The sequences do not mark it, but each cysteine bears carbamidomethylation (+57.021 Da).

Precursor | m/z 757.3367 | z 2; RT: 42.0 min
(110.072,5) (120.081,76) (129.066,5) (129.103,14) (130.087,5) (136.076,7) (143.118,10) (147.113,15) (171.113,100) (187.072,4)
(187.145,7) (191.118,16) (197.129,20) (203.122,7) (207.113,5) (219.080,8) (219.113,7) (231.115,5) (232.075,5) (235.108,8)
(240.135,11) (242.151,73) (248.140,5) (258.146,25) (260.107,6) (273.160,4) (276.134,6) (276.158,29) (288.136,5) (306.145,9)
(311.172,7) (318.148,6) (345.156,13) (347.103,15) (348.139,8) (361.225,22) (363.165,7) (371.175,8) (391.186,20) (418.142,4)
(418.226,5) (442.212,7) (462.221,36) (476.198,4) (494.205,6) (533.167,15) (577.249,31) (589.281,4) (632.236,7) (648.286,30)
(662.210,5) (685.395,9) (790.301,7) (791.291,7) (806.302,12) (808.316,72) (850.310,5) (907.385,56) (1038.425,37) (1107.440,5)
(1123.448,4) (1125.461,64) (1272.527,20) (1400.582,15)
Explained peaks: 147.113 = y1 +K; 276.158 = y2 +E; 391.186 = y3 +D; 462.221 = y4 +A; 577.249 = y5 +D; 648.286 = y6 +A; 808.316 = y7 +C; 907.385 = y8 +V; 1038.425 = y9 +M; 1125.461 = y10 +S; 1272.527 = y11 +F; 1400.582 = y13 +GA; 171.113 = b2 +IG; 242.151 = b3 +A; 129.103 = y1-H2O; 130.087 = y1-NH3; 258.146 = y2-H2O; 790.301 = y7-H2O; 791.291 = y7-NH3; 1107.440 = y10-H2O; 589.281 = b6-H2O; 143.118 = a2; 129.066 = internal GA; 187.072 = internal AD; 191.118 = internal AF-CO; 203.122 = internal MV-CO; 207.113 = internal FS-CO; 219.080 = internal SM; 219.113 = internal AF; 231.115 = internal MV; 232.075 = internal CA; 235.108 = internal FS; 260.107 = internal VC; 276.134 = internal GAF; 288.136 = internal AFS-H2O; 306.145 = internal AFS; 318.148 = internal SMV; 347.103 = internal CAD; 363.165 = internal GAFS; 418.142 = internal CADA; 120.081 = imm. F
Likeliest peptide: IGAFSMVCADADEK
How sure: 0.99
Molecular formula: C63H100N16O23S2 | Monoisotopic mass: 1512.6589 Da | Matched intensity: 82% | Bond coverage: 13 of 13 | Protein: Aspartate aminotransferase (FUG_LOCUS296850, A0A4U9FAG3) | Precursor neutral mass: 1512.659 Da

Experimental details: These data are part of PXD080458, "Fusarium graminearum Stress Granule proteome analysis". The sample analysed here came from Fusarium graminearum. The sample was digested using trypsin. Instrument: Q Exactive.